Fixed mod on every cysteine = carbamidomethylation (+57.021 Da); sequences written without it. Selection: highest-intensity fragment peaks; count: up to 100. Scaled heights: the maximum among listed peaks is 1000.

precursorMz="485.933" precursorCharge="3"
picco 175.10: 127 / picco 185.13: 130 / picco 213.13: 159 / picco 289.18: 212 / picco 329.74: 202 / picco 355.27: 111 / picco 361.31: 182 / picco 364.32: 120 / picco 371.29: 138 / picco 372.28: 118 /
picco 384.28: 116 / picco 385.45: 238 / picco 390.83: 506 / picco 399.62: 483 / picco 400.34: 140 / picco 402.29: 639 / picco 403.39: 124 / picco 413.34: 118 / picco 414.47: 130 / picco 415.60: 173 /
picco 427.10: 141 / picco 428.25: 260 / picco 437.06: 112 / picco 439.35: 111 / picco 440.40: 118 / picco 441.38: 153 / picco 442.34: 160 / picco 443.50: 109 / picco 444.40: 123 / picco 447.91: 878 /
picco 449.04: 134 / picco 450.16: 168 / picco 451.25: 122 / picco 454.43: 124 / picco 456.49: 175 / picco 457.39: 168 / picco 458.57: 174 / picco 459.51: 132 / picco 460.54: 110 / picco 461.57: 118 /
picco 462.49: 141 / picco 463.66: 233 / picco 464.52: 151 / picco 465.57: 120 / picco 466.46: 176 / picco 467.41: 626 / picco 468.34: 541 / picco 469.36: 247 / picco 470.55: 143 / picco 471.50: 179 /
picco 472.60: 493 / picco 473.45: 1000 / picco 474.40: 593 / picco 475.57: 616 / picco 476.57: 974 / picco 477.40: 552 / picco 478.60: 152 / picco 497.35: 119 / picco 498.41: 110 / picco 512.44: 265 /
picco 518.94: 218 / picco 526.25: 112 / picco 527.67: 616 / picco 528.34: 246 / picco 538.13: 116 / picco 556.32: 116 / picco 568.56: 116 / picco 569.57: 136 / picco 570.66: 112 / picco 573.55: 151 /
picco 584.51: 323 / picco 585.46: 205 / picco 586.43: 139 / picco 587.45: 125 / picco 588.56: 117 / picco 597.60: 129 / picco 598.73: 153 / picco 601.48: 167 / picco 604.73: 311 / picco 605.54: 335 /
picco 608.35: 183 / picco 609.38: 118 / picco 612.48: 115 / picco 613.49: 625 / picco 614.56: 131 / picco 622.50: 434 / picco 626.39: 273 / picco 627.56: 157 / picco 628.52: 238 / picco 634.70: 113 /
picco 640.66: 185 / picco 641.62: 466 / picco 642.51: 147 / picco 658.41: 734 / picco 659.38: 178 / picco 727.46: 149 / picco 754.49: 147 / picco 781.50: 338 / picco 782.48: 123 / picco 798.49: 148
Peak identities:
175.10 y1
289.18 y2
402.29 y3
473.45 y4
601.48 y5
658.41 y6
622.50 y12(2+)
512.44 b5
626.39 b6
727.46 b7
364.32 b7(2+)
798.49 b8
399.62 b8(2+)
527.67 b11(2+)
584.51 b12(2+)
641.62 b13(2+)
384.28 y3-H2O
390.83 b8-H2O(2+)
403.39 y3 13C
659.38 y6 13C
Peptide candidates:
1) VLDALNTAGQALNR | 99%
Explained intensity: 29% | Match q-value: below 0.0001

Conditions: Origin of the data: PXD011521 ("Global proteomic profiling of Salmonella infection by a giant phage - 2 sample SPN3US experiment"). The sample was digested using trypsin. Acquisition instrument: LTQ Orbitrap Velos. Fragment masses are of low resolution, good to about 0.5 m/z.